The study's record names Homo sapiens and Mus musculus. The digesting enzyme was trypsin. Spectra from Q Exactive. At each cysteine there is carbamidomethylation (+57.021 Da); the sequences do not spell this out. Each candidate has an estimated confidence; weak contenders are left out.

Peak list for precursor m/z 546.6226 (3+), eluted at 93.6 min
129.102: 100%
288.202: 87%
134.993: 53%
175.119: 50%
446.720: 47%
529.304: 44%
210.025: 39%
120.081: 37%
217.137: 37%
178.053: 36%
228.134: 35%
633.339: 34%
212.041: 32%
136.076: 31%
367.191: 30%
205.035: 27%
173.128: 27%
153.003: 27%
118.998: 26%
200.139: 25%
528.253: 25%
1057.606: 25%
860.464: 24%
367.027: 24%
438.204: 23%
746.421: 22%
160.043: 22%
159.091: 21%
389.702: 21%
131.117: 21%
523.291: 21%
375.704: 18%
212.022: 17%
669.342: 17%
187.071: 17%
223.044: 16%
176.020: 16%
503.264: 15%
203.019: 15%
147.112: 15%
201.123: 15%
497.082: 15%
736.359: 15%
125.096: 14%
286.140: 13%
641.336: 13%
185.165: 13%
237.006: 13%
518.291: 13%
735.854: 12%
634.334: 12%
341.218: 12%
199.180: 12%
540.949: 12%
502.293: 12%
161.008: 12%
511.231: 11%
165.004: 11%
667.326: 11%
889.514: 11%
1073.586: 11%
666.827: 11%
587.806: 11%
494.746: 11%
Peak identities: 175.119 y1 +R, 288.202 y2 +L, 502.293 y4 +VD, 633.339 y5 +M, 746.421 y6 +L, 860.464 y7 +N, 528.253 b4, 641.336 b5 +L, 389.702 b6(2+) +H, 446.720 b7(2+) +N, 503.264 b8(2+) +L, 511.231 b4-NH3, 438.204 b7-NH3(2+), 494.746 b8-NH3(2+), 666.827 b11-H2O(2+), 540.949 precursor-NH3(3+), 667.326 b11-H2O(2+)+i
Possible sequences: {"QQRDLHNLMVDLR": 0.99}
Calculated mass: 1636.8468 Da
Error: -0.5 ppm
Explained intensity: 28%
Backbone bonds with an ion: 8 of 12
Observed mass: 1636.846 Da